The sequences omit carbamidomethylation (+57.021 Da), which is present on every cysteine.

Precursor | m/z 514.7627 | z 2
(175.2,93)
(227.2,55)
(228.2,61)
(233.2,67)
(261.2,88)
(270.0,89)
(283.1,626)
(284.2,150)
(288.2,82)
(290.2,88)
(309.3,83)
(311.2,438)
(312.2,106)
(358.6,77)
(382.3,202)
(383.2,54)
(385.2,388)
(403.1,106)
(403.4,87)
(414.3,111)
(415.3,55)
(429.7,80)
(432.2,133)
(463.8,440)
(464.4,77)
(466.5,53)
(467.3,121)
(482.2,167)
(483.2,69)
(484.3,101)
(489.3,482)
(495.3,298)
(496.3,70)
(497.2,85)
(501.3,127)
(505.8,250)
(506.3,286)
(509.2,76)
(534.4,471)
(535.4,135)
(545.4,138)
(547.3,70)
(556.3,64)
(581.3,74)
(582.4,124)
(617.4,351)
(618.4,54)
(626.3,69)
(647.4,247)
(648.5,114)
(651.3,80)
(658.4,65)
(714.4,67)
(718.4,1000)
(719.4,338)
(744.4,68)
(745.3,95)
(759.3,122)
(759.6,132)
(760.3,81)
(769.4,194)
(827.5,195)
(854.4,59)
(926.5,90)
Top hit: YFAIMLDR (confident)
Mods: none
Molecular formula: C48H73N11O12S
Precursor error: -5.1 ppm
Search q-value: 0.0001
Precursor neutral mass: 1027.511 Da
Peak assignments:
ion	m/z
y1+	175.2
a2+	283.1
y2+	290.2
b2+	311.2
b3+	382.3
b3+ isotope	383.2
y3+	403.1
a4+	467.3
b4+	495.3
b4+ isotope	496.3
precursor-H2O++	505.8
y4+	534.4
y4+ isotope	535.4
b5+	626.3
y5+	647.4
y5+ isotope	648.5
y6+	718.4
y6+ isotope	719.4
b7+	854.4

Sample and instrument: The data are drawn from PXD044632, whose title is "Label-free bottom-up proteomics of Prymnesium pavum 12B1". Material from Prymnesium parvum was analysed. Proteolysis was carried out with trypsin. MS instrument: Orbitrap Fusion | fragmentation: CID. Expect fragment mass errors of up to 0.5 m/z.